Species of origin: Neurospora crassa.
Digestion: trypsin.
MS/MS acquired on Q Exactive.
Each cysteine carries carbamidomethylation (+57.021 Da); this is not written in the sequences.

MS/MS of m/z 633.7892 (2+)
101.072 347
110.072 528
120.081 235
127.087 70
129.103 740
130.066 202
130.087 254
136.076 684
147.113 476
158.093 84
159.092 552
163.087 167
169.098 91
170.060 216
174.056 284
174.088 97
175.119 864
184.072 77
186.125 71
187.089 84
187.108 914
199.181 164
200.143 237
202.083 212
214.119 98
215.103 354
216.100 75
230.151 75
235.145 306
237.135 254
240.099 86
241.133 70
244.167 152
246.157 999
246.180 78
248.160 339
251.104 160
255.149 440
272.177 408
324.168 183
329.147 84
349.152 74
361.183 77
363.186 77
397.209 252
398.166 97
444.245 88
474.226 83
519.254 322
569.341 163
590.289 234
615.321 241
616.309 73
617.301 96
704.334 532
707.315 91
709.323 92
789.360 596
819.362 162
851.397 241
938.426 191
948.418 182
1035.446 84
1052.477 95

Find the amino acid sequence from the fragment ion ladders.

At charge 2+, a precursor m/z of 633.7892 gives a neutral mass of 1265.564 Da.

In the y series, reading runs from the C-terminus and begins at water plus a proton (19.018):
y1 175.119: +156.101 = R
y2 246.157: +71.038 = A
y3 361.183: +115.026 = D
y5 519.254: +158.071 = tentatively A + S, or G + T, order unknown
y6 590.289: +71.035 = A
y7 704.334: +114.045 = N
y8 851.397: +147.063 = F
y9 938.426: +87.029 = S
y10 1052.477: +114.051 = N
How far from the last y ion to MH+? 214.09 = tentatively D + V, order unknown

We read the b series from the N-terminus, starting from a proton (1.007):
b2 215.103: +214.096 = tentatively D + V, order unknown
b3 329.147: +114.044 = N

Partial sequence: {214.096}NSFNA{158.071}DAR.

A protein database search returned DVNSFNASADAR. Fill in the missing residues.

The gap of 214.096 is DV, calculated 214.095.
The gap of 158.071 is SA, calculated 158.069.
Its calculated mass is 1265.564 Da, and the precursor gives 1265.564.

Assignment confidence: high
Marked peaks:
mz,ion
246.157,y2
187.108,a2
175.119,y1
704.334,y7
215.103,b2
519.254,y5
851.397,y8
120.081,Imm-F
590.289,y6
938.426,y9
398.166,b4-H2O
1052.477,y10
1035.446,y10-NH3
158.093,y1-NH3
329.147,b3
361.183,y3
349.152,internal-NSF